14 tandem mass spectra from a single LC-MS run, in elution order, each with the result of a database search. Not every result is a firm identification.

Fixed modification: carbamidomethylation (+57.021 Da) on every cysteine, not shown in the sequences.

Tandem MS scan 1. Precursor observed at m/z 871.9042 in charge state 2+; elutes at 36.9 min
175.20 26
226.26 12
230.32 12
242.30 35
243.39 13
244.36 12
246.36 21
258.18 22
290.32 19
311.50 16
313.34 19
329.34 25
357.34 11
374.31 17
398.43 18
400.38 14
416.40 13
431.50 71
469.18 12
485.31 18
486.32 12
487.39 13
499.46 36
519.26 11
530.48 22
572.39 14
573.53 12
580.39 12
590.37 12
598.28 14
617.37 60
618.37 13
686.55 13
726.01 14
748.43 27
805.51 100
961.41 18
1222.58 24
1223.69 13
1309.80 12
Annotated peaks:
ion	m/z
y2 +GR[Methyl]	246.36
y3 +Q	374.31
y4 +G	431.50
y5 +V	530.48
y6 +S	617.37
y7 +M	748.43
y8 +G	805.51
y10 +GV	961.41
y13 +SSS	1222.58
y14 +S	1309.80
y3-NH3	357.34
b3-H2O	242.30
b4-H2O	329.34
b5-H2O	416.40
b7-H2O	590.37
a7	580.39
y6 isotope	618.37
y13 isotope	1223.69
Candidate: ATSSSSSSSGVGMSVGQGR[Methyl]
Estimated confidence: medium, 80%
Also possible: another sequence or form, very low, 20%

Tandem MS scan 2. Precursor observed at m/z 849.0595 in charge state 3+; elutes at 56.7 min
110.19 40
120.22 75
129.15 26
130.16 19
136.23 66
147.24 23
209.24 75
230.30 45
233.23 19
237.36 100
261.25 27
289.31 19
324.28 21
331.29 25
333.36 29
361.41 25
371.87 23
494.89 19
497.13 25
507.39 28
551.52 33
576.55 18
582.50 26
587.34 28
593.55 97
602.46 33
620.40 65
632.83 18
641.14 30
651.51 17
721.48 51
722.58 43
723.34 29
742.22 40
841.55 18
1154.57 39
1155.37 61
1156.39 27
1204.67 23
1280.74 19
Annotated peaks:
ion	m/z
y1 +K	147.24
y2 +W	333.36
y4 +PY	593.55
y5 +K	721.48
y5²⁺	361.41
y8²⁺ +VGD	497.13
y10 +CQ	1280.74
y10²⁺	641.14
y18²⁺	1154.57
b2 +HV	237.36
b5 +TED	582.50
b6 +C	742.22
b6²⁺	371.87
b7 +V	841.55
b8²⁺ +F	494.89
b9²⁺ +I	551.52
b10²⁺ +Y	632.83
b16³⁺	651.51
y1-H2O	129.15
y4-NH3	576.55
a2	209.24
immonium H	110.19
immonium F	120.22
immonium Y	136.23
Candidate: HVTEDCVFIYCQVGDKPYWK as its M+1 isotope
Estimated confidence: fairly high, 90%
Theoretical neutral mass: 2543.1614 Da
Explained intensity: 65%
Protein match: Thioredoxin domain-containing protein 17 (Txndc17, Q9CQM5)
Protein positions: 59-78

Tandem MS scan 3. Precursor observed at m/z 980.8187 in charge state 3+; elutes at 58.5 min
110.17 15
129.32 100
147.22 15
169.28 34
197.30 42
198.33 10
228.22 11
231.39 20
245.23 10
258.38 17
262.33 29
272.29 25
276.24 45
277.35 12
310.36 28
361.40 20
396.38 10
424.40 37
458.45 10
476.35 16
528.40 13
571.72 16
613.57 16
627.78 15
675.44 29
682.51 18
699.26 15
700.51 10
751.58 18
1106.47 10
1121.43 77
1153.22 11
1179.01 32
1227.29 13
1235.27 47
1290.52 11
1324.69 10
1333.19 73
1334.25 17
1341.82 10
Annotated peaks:
ion	m/z
y1 +K	147.22
y2 +D	262.33
y3 +V	361.40
y4 +D	476.35
y6 +KA	675.44
y8²⁺ +GD	424.40
y12	1341.82
y13²⁺ +C	751.58
y20²⁺	1121.43
y21²⁺ +N[Deamidated]	1179.01
y22²⁺ +L	1235.27
y24²⁺ +PV	1333.19
b2 +KF	276.24
b6	700.51
b23²⁺	1290.52
y1-H2O	129.32
y2-NH3	245.23
b6-H2O	682.51
immonium H	110.17
Candidate: KFPVLN[Deamidated]PATEEVICHVEEGDKADVDK
Estimated confidence: very low, 30%
Also possible: KFPVLNPATEEVICHVEEGDKADVDK as its M+1 isotope, very low, 10%; another sequence or form, low, 60%

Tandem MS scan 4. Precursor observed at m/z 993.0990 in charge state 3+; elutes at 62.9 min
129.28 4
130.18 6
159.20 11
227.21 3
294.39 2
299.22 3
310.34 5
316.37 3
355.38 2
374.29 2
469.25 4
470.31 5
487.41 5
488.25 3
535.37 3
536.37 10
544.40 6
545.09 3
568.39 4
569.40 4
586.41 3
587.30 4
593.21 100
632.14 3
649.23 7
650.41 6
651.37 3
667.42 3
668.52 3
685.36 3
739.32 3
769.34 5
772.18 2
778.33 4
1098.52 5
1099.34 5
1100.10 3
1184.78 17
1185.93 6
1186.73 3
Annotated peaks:
ion	m/z
y2 +YK	310.34
y4 +PE	536.37
y6 +QN	778.33
y9²⁺ +PVI	544.40
y10 +P	1184.78
y10²⁺	593.21
b3 +KPE	355.38
b4 +D	470.31
b12²⁺	739.32
y1-H2O	129.28
y1-NH3	130.18
immonium W	159.20
y10 isotope	1185.93
Candidate: KPEDWDEEM[Oxidation]DGEWEPPVIQNPEYK as its M+1 isotope
Estimated confidence: fairly high, 90%
Theoretical neutral mass: 2975.2807 Da
Explained intensity: 65%

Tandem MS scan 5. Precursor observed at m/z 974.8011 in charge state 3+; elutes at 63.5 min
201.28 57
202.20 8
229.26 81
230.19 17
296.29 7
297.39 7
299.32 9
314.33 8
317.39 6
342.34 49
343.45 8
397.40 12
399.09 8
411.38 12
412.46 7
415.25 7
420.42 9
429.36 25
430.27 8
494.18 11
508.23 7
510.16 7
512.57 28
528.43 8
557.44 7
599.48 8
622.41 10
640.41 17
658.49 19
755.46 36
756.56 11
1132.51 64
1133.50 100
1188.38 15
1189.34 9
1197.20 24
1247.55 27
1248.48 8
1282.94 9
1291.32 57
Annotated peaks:
ion	m/z
y3 +SWK	420.42
y4 +H	557.44
y23²⁺	1247.55
b2 +DL	229.26
b3 +L	342.34
b4 +S	429.36
b4-H2O	411.38
a2	201.28
a3	314.33
b6-H2O or y5-H2O	640.41
y5 or b6	658.49
y6 or b7	755.46
y21²⁺ or b22²⁺	1132.51
b4 isotope	430.27
Candidate: DLLSTQPSETLASSDSFASTQPTHSWK as its M+1 isotope
Estimated confidence: medium, 70%
Also possible: DLLSTQ[Deamidated]PSETLASSDSFASTQPTHSWK, very low, 15%; another sequence or form, very low, 15%

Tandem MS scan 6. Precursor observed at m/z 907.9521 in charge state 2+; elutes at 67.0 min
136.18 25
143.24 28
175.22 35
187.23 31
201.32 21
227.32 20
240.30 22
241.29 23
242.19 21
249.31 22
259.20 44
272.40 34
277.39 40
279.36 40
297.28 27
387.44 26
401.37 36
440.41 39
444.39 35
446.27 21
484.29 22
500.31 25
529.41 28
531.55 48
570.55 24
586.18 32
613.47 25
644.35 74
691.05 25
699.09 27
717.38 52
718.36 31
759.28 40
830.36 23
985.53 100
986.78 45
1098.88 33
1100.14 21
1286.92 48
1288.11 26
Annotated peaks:
ion	m/z
y1 +R	175.22
y3 +VI	387.44
y4 +G	444.39
y5 +S	531.55
y9	985.53
y10 +L	1098.88
y12 +GM	1286.92
b2 +AA	143.24
b3 +E	272.40
b4 +E	401.37
b5 +Q	529.41
b6 +G	586.18
b7 +M	717.38
b8 +L	830.36
b7 isotope	718.36
y12 isotope	1288.11
Candidate: AAEEQGMLPEDLSGVIR
Estimated confidence: high, 99%
Theoretical neutral mass: 1813.8880 Da
Explained intensity: 46%
Protein match: Guanine nucleotide-binding protein G(i) subunit alpha-2 (Gnai2, P08752)
Protein positions: 113-129

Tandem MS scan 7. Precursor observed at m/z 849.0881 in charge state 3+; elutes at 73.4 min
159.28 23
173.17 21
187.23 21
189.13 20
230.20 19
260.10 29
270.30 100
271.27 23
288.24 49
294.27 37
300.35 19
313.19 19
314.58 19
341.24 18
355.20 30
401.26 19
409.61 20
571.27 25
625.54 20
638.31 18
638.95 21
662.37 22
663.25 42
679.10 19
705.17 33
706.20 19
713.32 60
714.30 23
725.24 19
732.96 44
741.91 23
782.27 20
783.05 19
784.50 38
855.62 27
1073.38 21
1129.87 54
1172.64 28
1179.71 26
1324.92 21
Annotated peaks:
ion	m/z
y2 +FK	294.27
y6	713.32
y7 +A	784.50
y8 +A	855.62
y13²⁺	705.17
y19²⁺	1073.38
y20²⁺ +L	1129.87
b2 +ST	189.13
b3 +V	288.24
b4 +L	401.26
b13²⁺	732.96
y5-H2O	638.31
b3-H2O	270.30
immonium W	159.28
y6 isotope	714.30
Candidate: STVLSLDWHPNN[Deamidated]VLLAAGSCDFK
Estimated confidence: low, 55%
Also possible: STVLSLDWHPN[Deamidated]NVLLAAGSCDFK, very low, 35%

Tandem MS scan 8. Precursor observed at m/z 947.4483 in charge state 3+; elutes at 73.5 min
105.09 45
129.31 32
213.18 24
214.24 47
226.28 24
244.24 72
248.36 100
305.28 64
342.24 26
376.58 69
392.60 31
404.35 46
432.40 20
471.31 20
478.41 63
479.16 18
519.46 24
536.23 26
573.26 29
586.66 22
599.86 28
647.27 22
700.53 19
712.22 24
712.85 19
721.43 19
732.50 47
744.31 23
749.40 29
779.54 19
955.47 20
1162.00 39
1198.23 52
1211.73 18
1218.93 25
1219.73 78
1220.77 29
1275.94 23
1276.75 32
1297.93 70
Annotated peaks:
ion	m/z
y2 +PK	244.24
y8	955.47
y8²⁺	478.41
y9²⁺ +D	536.23
y10²⁺ +T	586.66
y12²⁺ +DI	700.53
y13²⁺ +S	744.31
y20²⁺	1162.00
b2 +SC	248.36
b3 +G	305.28
b4 +V	404.35
b5 +D	519.46
b13²⁺	721.43
y1-H2O	129.31
y2-H2O	226.28
Candidate: SCGVDFEVK[Carbamyl]AFASDITDPEEDKIPK
Estimated confidence: very low, 35%
Also possible: another sequence or form, medium, 65%

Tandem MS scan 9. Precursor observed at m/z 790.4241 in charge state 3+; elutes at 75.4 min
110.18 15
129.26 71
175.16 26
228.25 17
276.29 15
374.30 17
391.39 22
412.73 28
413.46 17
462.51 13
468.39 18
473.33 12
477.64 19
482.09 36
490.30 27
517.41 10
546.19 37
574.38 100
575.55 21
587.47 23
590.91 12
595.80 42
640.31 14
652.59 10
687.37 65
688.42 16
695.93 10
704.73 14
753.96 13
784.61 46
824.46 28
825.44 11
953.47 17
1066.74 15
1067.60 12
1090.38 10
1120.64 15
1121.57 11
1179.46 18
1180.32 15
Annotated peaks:
ion	m/z
y1 +R	175.16
y4 +NLD	517.41
y5 +G	574.38
y6 +I	687.37
y7 +H	824.46
y7²⁺	412.73
y8 +E	953.47
y9 +I	1066.74
y11²⁺ +VL	640.31
y20²⁺	1120.64
b2 +KF	276.29
b4 +DV	490.30
b9²⁺	482.09
b10²⁺ +Q	546.19
b11²⁺ +V	595.80
b3-NH3	374.30
immonium H	110.18
y5 isotope	575.55
y6 isotope	688.42
y7 isotope	825.44
y9 isotope	1067.60
Candidate: KFDVNTSAVQVLIEHIGNLDR as its M+1 isotope
Estimated confidence: low, 40%
Also possible: KFDVNTSAVQ[Deamidated]VLIEHIGNLDR, very low, 35%; another sequence or form, very low, 25%

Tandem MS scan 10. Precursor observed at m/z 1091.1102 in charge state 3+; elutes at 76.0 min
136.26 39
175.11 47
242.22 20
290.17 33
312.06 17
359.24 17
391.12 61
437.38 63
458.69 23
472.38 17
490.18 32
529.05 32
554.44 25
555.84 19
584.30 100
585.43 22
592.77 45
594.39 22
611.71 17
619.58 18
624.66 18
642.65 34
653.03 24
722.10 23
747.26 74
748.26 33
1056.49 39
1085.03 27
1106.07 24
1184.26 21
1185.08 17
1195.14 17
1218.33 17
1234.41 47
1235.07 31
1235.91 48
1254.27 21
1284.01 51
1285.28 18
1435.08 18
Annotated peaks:
ion	m/z
y1 +R	175.11
y2 +D	290.17
y3 +F	437.38
y4 +F	584.30
y5 +Y	747.26
b8²⁺	472.38
b9 +L	1056.49
b9²⁺	529.05
b10²⁺ +Q	592.77
b11²⁺ +V	642.65
b21-H2O²⁺	1254.27
precursor-H2O³⁺	1085.03
immonium Y	136.26
y4 isotope	585.43
y5 isotope	748.26
Candidate: DCNTHDSLLQVCDDYSLEDN[Deamidated]EYFFDR
Estimated confidence: low, 40%
Also possible: DCNTHDSLLQVCDDYSLEDNEYFFDR as its M+1 isotope, very low, 35%; another sequence or form, very low, 25%

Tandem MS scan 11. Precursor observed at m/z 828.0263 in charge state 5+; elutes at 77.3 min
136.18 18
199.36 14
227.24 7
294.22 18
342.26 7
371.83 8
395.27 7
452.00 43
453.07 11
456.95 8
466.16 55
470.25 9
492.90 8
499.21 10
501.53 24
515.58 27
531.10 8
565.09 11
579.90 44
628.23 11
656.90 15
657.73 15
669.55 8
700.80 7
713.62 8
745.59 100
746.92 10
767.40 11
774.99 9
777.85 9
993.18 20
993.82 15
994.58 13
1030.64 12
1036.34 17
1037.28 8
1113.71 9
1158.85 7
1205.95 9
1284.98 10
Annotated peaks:
ion	m/z
y2 +FK	294.22
y5 +LYV	669.55
b4	499.21
b7 +PGN	767.40
b8²⁺ +Y	466.16
b9²⁺ +V	515.58
b10²⁺ +E	579.90
b11²⁺ +P	628.23
b21³⁺	745.59
b22³⁺ +P	777.85
y28³⁺ or y18-NH3²⁺	1036.34
immonium Y	136.18
Candidate: VM[Oxidation]DHPGNYVEPTIVTGLAHDAPIVHQETFAPILYVFK as its M+1 isotope
Estimated confidence: medium, 75%
Also possible: VM[Oxidation]DHPGNYVEPTIVTGLAHDAPIVHQ[Deamidated]ETFAPILYVFK, very low, 5%; another sequence or form, very low, 20%

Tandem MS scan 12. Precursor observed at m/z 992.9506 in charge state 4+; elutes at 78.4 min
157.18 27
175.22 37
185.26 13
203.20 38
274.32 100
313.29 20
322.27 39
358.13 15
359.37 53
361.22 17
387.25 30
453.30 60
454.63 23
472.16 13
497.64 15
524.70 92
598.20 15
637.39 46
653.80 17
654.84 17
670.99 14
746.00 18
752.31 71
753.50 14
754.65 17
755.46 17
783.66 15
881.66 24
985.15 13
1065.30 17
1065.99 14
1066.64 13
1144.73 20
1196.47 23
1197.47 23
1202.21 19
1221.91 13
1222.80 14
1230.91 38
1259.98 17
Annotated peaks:
ion	m/z
y1 +R	175.22
y2 +F	322.27
y3 +M	453.30
y5 +LA	637.39
y6 +D	752.31
y7 +E	881.66
y10 +MAL	1196.47
y14²⁺	783.66
b2 +MA	203.20
b3 +A	274.32
b4 +I	387.25
b23²⁺	1202.21
b24²⁺ +G	1230.91
y1-H2O	157.18
b11 or b22²⁺	1144.73
y6 isotope	753.50
Candidate: MAAISESNINLCGSHCGVSIGEDGPSQMALEDLAMFR as its M+1 isotope
Estimated confidence: medium, 75%
Also possible: MAAISESNINLCGSHCGVSIGEDGPSQ[Deamidated]MALEDLAMFR, very low, 5%; another sequence or form, very low, 20%

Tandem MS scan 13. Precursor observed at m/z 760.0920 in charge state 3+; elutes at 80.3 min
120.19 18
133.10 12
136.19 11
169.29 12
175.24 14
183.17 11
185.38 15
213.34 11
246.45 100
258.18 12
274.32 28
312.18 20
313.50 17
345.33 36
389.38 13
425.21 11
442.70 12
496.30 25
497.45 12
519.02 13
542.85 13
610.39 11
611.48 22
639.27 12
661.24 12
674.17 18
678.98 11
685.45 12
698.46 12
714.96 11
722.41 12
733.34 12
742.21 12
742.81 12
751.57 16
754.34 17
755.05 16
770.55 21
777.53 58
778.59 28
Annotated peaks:
ion	m/z
y1 +R	175.24
y2 +H	312.18
y3 +I	425.21
y3²⁺	213.34
y4 +A	496.30
y7 +PAI	777.53
b2 +CI	274.32
b3 +A	345.33
b7	770.55
b13-H2O²⁺	742.21
a1	133.10
a2	246.45
immonium F	120.19
y7 isotope	778.59
Candidate: CIALAQLLVEQNFPAIAIHR as its M+1 isotope
Estimated confidence: fairly high, 85%
Also possible: another sequence or form, very low, 15%
Theoretical neutral mass: 2276.2463 Da
Explained intensity: 53%

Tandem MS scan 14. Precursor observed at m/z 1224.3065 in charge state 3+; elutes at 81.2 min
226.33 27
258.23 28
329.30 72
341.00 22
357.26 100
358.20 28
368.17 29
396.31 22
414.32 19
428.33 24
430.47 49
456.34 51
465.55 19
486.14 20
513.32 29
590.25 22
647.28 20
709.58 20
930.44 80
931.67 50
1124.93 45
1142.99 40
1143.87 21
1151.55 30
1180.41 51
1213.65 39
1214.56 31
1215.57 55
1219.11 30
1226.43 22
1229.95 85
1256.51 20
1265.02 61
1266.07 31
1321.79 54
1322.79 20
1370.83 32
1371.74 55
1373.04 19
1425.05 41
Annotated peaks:
ion	m/z
y4	430.47
y5 +C	590.25
y6 +G	647.28
y8 +PW	930.44
y11 +ALV	1213.65
y33³⁺	1142.99
b4	357.26
b5 +V	456.34
b6 +G	513.32
b8 +PV	709.58
b23²⁺	1151.55
b26²⁺ +GVA	1265.02
b28²⁺ +LV	1370.83
y2-H2O	258.23
a4	329.30
a5	428.33
b4 isotope	358.20
y11 isotope	1214.56
Candidate: VSGLVGPVNPAACRPAELLAQEAGVALVPWGCPGTR as its M+1 isotope
Estimated confidence: very low, 30%
Also possible: VSGLVGPVNPAACRPAELLAQ[Deamidated]EAGVALVPWGCPGTR, very low, 30%; VSGLVGPVN[Deamidated]PAACRPAELLAQEAGVALVPWGCPGTR, very low, 10%; another sequence or form, very low, 30%

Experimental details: Species in the dataset: Homo sapiens and Mus musculus. The study examines proteomic and phosphoproteomic changes caused by stress and modulated by phosphodiesterase inhibitors, using SILAC-labelled ARPE19 cells and retinas of light-sensitive Abca4/Rdh8 double-knockout mice. Mouse retinas were compared after bright-light stress versus unstressed controls, and after inhibitor versus vehicle treatment. The runs here are label-free retina proteome runs from one apparent group. Recorded for this sample: genotype: Abca4-/-Rdh8-/- double knockout; material: retina. Cleavage enzyme: trypsin. Fragmentation by HCD; spectra measured on Orbitrap Fusion Lumos. Fragment tolerance: 0.5 m/z.